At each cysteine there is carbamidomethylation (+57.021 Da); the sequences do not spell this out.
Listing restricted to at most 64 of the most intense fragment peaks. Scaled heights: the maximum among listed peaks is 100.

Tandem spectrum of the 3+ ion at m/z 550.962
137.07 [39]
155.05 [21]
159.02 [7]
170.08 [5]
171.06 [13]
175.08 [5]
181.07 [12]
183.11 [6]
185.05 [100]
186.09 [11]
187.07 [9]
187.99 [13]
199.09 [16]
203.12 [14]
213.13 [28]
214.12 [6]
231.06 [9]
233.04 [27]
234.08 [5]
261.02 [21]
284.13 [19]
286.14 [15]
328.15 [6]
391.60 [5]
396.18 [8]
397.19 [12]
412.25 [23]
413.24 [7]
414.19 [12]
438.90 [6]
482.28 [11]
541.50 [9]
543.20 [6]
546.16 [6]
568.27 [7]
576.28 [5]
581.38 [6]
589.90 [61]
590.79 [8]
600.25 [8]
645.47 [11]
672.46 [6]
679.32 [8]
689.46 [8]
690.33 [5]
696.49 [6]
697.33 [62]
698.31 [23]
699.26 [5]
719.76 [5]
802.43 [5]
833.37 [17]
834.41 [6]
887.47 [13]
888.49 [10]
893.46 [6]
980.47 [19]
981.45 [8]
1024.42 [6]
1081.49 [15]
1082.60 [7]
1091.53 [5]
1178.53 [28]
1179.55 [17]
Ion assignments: 137.07 is y1-H2O, 155.05 is y1, 159.02 is imm(W), 185.05 is a2, 213.13 is b2, 286.14 is y2, 396.18 is y3-H2O, 397.19 is y3-NH3, 414.19 is y3, 541.50 is y8^2, 589.90 is y9^2, 600.25 is y4, 645.47 is y10-H2O^2, 679.32 is y5-H2O, 697.33 is y5, 698.31 is y5+i, 719.76 is y11^2, 833.37 is y6, 834.41 is y6+i, 980.47 is y7, 981.45 is y7+i, 1081.49 is y8, 1082.60 is y8+i, 1178.53 is y9, 1179.55 is y9+i
Sequence: LVMEPTFK[Label:13C(6)15N(2)]PWQMK[Label:13C(6)15N(2)]
P(correct): 0.99
Formula: C65[13C]12H119N13[15N]4O18S2
Calculated monoisotopic mass: 1649.8644 Da
Share of listed intensity explained: 60%
Cleavages seen: 10 of 12
Protein: Presequence protease, mitochondrial (PITRM1, Q5JRX3)
Location: 842-854
Protein's organism: Homo sapiens
Residues whose order the peaks leave open: L1-V2, M3-E4

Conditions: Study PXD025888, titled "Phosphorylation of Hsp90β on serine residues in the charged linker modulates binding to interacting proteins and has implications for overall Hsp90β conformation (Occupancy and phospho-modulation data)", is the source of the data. The sample was taken from Homo sapiens. Acquisition was done on Orbitrap Fusion. MS2 resolution: low (0.5 m/z tolerance).